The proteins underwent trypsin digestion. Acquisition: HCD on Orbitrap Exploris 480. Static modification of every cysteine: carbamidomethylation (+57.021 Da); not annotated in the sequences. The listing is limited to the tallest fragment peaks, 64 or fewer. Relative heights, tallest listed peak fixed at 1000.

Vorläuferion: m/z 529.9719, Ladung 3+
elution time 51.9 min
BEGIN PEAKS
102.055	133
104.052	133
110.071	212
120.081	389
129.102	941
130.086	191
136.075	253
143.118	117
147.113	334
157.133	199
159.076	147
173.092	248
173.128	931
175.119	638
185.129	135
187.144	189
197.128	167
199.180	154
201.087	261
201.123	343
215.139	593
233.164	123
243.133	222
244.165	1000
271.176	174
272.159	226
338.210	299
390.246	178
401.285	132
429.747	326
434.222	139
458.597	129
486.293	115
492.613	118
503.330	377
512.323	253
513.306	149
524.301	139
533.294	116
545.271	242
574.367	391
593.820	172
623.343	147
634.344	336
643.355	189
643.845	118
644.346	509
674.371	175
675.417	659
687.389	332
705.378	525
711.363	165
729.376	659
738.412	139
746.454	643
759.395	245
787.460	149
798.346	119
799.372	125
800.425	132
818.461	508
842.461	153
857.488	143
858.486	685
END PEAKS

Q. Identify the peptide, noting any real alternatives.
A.
1) LTKDEAAIATALSKR 99%

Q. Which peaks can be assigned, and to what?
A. 102.055 -> Imm-E | 175.119 -> y1 | 187.144 -> a2 | 197.128 -> b2-H2O | 215.139 -> b2 | 272.159 -> internal ALS | 338.210 -> y6 2+ | 390.246 -> y3 | 458.597 -> y13 3+ | 503.330 -> y4 | 524.301 -> precursor-NH3 3+ | 574.367 -> y5 | 623.343 -> y12 2+ | 634.344 -> b13-H2O 2+ | 643.355 -> b13 2+ | 675.417 -> y6 | 687.389 -> y13 2+ | 711.363 -> b7-H2O | 729.376 -> b7 | 746.454 -> y7 | 842.461 -> b8